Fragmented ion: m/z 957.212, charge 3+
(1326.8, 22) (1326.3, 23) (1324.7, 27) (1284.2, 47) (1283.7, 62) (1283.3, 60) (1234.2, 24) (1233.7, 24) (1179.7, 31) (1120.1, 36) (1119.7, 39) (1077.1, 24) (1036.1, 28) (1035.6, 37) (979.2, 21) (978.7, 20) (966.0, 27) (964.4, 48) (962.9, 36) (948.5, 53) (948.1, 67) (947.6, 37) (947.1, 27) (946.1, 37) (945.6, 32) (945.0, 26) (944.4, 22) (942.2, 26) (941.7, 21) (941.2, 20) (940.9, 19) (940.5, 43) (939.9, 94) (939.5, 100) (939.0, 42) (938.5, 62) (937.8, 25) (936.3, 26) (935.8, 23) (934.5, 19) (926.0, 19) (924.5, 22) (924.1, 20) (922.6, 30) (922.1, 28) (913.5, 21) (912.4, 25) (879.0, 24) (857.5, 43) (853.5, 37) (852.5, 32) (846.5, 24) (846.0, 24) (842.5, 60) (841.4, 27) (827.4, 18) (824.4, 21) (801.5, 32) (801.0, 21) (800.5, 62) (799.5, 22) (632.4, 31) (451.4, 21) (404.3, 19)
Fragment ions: y1 at 451.4, y4 at 800.5, y12(2+) at 846.0, y14(2+) at 1119.7, y16(2+) at 1233.7, b1 at 404.3, b3 at 632.4, b5 at 1179.7, b9(2+) at 801.0, b10(2+) at 857.5, b11(2+) at 922.1, b12(2+) at 979.2, b13(2+) at 1035.6, b14-H2O(2+) at 1077.1
Candidate: (itraq8)-VIDK(itraq8)DGIHNLENITFTK(itraq8)
Estimated probability: 0.99
PTMs: an iTRAQ 8-plex tag on the N-terminus, an iTRAQ 8-plex tag on K4 and an iTRAQ 8-plex tag on K17
Formula: C108[13C]21H213N32[15N]3O37
Monoisotopic mass: 2868.6477 Da
Share of listed intensity explained: 20%
Backbone bonds with an ion: 9 of 16
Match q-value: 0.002
Protein: Proteasome subunit beta type-2 (Psmb2, P40307)
Order not shown by the fragments: I2-D3, K4-D5, G6-N9, T14-T16

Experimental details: Sample from Rattus norvegicus. Enzyme used for proteolysis: trypsin. Spectra were recorded on Orbitrap Fusion using CID fragmentation. The fragment scans are low resolution (about ±0.5 m/z).